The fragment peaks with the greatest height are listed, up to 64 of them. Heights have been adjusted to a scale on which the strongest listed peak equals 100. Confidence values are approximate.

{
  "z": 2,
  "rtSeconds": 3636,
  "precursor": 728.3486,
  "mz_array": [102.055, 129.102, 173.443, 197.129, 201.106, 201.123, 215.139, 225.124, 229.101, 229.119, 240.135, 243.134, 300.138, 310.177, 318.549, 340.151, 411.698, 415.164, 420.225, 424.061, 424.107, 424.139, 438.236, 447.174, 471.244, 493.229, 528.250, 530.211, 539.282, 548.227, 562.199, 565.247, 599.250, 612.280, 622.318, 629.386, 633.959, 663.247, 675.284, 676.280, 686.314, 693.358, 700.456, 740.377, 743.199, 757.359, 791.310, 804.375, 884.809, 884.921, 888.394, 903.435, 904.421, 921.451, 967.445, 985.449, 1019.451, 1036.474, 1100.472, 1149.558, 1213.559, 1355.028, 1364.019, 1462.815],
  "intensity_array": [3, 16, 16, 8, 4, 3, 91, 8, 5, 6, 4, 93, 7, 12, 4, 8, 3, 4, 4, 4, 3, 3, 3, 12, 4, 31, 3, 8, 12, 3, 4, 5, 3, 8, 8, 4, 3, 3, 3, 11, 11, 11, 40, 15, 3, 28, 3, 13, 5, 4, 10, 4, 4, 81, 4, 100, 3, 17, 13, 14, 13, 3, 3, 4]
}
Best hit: LELDPMAM[Oxidation]TQKY (99%)
Modifications: oxidation on M8 | Formula: C63H102N14O21S2 | Monoisotopic mass: 1454.6785 Da | Matched intensity: 74% | Bond coverage: 9 of 11 | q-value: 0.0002 | Protein match: Splicing factor 3B subunit 2 (SF3B2, Q13435) | Residues: 833-844 | Protein's organism: Homo sapiens | Precursor neutral mass: 1454.683 Da | Residues whose order the peaks leave open: L1-E2, K11-Y12
Labelled peaks: imm E at 102.055; PM-CO internal at 201.106; LD-CO internal at 201.123; a2 at 215.139; b2-H2O at 225.124; PM internal at 229.101; LD internal at 229.119; b2 at 243.134; PMA internal at 300.138; y2 at 310.177; DPMA internal at 415.164; y3-H2O at 420.225; y3 at 438.236; PMAM[Oxidation] internal at 447.174; b4 at 471.244; y8²⁺ at 493.229; y4 at 539.282; y5-CH4SO at 622.318; PMAM[Oxidation]TQ internal at 676.280; y5 at 686.314; y6-CH4SO at 693.358; y6 at 757.359; y7 at 888.394; y8-CH4SO at 921.451; y8-H2O at 967.445; y8 at 985.449; y9-CH4SO at 1036.474; y9 at 1100.472; y10-CH4SO at 1149.558; y10 at 1213.559

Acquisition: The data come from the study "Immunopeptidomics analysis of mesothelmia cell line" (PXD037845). Sample from Homo sapiens. Peptides analyzed as is, no protease digest. Instrument for these spectra: Orbitrap Fusion.